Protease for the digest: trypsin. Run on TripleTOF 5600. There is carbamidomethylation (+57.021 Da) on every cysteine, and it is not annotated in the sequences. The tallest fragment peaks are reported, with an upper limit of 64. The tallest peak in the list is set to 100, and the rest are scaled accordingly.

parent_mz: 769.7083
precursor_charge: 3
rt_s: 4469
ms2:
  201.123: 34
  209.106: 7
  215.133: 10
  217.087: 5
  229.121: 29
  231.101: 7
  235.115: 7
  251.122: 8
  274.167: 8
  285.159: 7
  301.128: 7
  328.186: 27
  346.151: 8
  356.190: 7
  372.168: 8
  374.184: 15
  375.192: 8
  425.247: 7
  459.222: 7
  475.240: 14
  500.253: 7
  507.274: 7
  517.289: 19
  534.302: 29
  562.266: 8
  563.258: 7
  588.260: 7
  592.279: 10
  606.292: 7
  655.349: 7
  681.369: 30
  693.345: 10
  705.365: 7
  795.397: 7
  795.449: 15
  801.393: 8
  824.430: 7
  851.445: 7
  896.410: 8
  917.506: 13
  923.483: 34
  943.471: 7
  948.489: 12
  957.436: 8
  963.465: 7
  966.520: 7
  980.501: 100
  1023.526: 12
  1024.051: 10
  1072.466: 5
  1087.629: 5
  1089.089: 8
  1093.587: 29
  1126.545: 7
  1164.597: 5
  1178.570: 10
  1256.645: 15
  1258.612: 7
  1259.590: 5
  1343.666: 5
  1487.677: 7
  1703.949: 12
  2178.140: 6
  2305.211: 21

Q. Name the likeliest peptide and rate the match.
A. DIVFMVDGSSYIGGANFPYVR
How sure: 99%

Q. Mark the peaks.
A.
- y9, 980.50
- a2, 201.12
- y8, 923.48
- y5, 681.37
- y4, 534.30
- b2, 229.12
- y10, 1093.59
- b3, 328.19
- y11, 1256.65
- y9-17, 963.47
- b5, 606.29
- b6, 705.37
- y12, 1343.67

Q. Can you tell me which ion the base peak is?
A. Ion: y9. m/z: 980.501. Corresponds to the last 9 residues (GGANFPYVR), charge 1+.

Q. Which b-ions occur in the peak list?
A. b2, b3, b5 and b6.

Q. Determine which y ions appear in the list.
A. y4, y5, y8, y9, y10, y11 and y12.

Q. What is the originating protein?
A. VWFA domain-containing protein (A0A8K9UYN5), residues 78 to 98 (other genes whose proteins hold it: 4).